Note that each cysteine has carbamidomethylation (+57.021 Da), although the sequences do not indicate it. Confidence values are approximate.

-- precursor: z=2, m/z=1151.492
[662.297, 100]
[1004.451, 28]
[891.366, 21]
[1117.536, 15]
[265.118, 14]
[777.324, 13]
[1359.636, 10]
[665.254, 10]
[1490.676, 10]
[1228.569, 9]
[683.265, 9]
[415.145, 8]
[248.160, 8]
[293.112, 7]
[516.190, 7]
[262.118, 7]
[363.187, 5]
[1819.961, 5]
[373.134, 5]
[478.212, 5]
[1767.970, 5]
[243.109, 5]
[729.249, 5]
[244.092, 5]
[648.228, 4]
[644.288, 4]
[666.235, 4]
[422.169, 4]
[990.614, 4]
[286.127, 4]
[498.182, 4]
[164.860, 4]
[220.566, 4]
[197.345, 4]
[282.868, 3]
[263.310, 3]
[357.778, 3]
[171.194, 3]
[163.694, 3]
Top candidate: EYFNEEMNQILNDPSDDTK [99%]
Formula: C97H144N24O39S
Share of listed intensity explained: 84%
Bond coverage: 12 of 18
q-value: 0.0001
Species: Sparus aurata
Observed mass: 2300.969 Da
Residues whose order the peaks leave open: E1-Y2, F3-E5, N8-Q9, P14-S15, T18-K19
Matched peaks:
243.109,int. NQ
244.092,int. NE
248.160,y_2+
262.118,int. FN
265.118,a_2+
293.112,b_2+
363.187,y_3+
373.134,int. NEE
415.145,int. DPSD
422.169,b_3-H2O+
478.212,y_4+
516.190,int. PSDDT
644.288,y_6-H2O+
662.297,y_6+
665.254,b_5-H2O+
666.235,b_5-NH3+
683.265,b_5+
777.324,y_7+
891.366,y_8+
1004.451,y_9+
1117.536,y_10+
1228.569,y_11-NH3+
1359.636,y_12+
1490.676,y_13+

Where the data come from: The material is from Sparus aurata. Enzymatic digestion was performed using trypsin. These spectra were measured on Q Exactive.